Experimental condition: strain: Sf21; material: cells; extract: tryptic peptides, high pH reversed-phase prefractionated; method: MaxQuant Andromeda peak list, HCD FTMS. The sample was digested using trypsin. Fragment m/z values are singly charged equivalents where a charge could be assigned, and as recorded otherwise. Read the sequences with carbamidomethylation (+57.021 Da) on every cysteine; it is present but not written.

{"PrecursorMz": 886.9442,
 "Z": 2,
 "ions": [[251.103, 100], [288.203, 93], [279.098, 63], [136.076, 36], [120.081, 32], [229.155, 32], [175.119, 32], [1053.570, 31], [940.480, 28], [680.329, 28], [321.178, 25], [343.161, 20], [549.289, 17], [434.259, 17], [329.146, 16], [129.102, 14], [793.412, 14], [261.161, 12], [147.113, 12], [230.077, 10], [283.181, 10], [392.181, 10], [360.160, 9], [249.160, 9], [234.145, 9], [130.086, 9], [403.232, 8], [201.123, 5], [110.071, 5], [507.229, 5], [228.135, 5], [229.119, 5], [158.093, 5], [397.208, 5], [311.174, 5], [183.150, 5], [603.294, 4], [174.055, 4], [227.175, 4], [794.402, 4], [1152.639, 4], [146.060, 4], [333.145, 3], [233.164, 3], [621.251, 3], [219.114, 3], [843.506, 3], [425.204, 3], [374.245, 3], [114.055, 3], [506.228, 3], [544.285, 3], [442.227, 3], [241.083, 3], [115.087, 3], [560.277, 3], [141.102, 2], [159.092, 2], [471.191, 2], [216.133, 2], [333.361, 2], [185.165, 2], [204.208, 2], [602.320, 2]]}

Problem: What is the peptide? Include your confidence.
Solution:
* DYLNDVLFLMDLSSK (confidence 0.99)

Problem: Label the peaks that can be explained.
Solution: {"a2": 251.103, "b2": 279.098, "imm Y": 136.076, "imm F": 120.081, "y9": 1053.570, "y8": 940.480, "y6": 680.329, "y3": 321.178, "internal-LND": 343.161, "y5": 549.289, "y4": 434.259, "internal-NDV": 329.146, "y1-H2O": 129.102, "y7": 793.412, "internal-LF": 261.161, "y1": 147.113, "internal-ND": 230.077, "b3": 392.181, "internal-LMD": 360.160, "y2": 234.145, "y1-NH3": 130.086, "internal-LS": 201.123, "internal-FLMD": 507.229, "internal-LN": 228.135, "internal-DL": 229.119, "y7²⁺": 397.208, "y10": 1152.639, "internal-LF-CO": 233.164, "b5": 621.251, "internal-LFL": 374.245, "b4": 506.228, "internal-LNDV": 442.227, "y2-H2O": 216.133}

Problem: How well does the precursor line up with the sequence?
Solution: The expected m/z is 886.9424, making the error +2.0 ppm.

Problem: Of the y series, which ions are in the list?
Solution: y1, y2, y3, y4, y5, y6, y7, y8, y9 and y10.

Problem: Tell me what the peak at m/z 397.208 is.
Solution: m/z 397.208 is due to y7²⁺, that is, the last 7 residues (LMDLSSK), charge 2+.

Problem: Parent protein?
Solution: tRNA (guanosine(18)-2'-O)-methyltransferase TARBP1 (LOC118265605, A0A9R0CZ49, Spodoptera frugiperda), residues 581 to 595; it is shared, with other genes numbering 1.